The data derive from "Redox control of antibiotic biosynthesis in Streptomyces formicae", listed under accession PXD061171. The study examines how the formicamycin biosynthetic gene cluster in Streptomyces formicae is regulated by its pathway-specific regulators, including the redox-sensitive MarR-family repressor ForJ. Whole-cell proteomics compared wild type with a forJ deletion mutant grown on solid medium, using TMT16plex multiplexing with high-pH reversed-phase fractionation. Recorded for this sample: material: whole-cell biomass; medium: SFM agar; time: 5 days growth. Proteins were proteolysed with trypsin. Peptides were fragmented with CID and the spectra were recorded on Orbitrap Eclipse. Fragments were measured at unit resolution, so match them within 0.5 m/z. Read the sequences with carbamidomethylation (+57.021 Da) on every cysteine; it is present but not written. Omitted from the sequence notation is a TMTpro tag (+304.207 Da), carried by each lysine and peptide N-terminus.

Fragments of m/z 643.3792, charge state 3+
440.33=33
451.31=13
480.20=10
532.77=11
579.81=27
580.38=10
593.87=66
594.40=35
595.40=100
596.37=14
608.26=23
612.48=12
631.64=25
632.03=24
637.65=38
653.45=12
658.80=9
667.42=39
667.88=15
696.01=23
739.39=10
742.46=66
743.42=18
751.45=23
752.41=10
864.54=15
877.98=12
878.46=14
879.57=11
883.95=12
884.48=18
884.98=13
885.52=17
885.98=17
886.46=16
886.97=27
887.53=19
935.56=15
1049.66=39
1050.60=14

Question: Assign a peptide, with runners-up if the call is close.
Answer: TVFVIANHFGSK [confident]

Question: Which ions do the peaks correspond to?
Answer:
595.40 → y3
593.87 → b8++
742.46 → y4
667.42 → b9++
1049.66 → b7
637.65 → precursor-H2O+++
440.33 → y5++
751.45 → b4
696.01 → b10++
743.42 → y4 isotope
935.56 → b6
864.54 → b5
596.37 → y3 isotope
1050.60 → b7 isotope
451.31 → y1
532.77 → y7++
752.41 → b4 isotope
739.39 → b11++

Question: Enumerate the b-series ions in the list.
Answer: b4, b5, b6, b7, b8, b9, b10 and b11.